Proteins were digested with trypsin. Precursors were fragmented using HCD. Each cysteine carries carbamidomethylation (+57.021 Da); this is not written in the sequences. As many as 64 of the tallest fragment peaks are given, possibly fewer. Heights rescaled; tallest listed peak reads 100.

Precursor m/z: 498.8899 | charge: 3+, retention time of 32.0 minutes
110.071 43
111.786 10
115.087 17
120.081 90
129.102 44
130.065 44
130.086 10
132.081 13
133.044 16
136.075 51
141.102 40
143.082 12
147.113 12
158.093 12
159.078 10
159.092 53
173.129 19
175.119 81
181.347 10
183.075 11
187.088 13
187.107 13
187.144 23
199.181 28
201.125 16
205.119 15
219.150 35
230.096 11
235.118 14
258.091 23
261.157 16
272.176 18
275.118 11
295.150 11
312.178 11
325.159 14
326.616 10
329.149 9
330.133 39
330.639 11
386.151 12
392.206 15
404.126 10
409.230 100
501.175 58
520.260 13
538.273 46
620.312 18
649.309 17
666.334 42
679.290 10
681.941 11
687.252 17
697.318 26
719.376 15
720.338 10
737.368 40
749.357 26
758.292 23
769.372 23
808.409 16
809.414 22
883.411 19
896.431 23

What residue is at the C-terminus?
Arginine [R].

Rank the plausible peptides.
PCQDWAAQEPHR (99%)

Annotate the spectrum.
immonium H 110.071, internal-AA-CO 115.087, immonium C(cam) 133.044, internal-AA 143.082, y1-NH3 158.093, immonium W 159.092, y1 175.119, y3++ 205.119, a2 230.096, internal-PH 235.118, b2 258.091, y2-NH3 295.150, y2 312.178, y5-NH3++ 325.159, b3 386.151, y3-NH3 392.206, internal-CQD 404.126, y3 409.230, b4 501.175, y4-H2O 520.260, y4 538.273, y5-NH3 649.309, y5 666.334, b5 687.252, y6-NH3 720.338, y6 737.368, b6 758.292, y7 808.409

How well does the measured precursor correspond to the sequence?
With a calculated m/z of 498.8896, the error comes to +0.6 ppm.

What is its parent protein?
Plasminogen (PLG, P00747), residues 501 to 512.

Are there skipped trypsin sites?
No site was missed.

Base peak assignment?
What appears at m/z 409.230 is y3, namely the last 3 residues (PHR), charge 1+.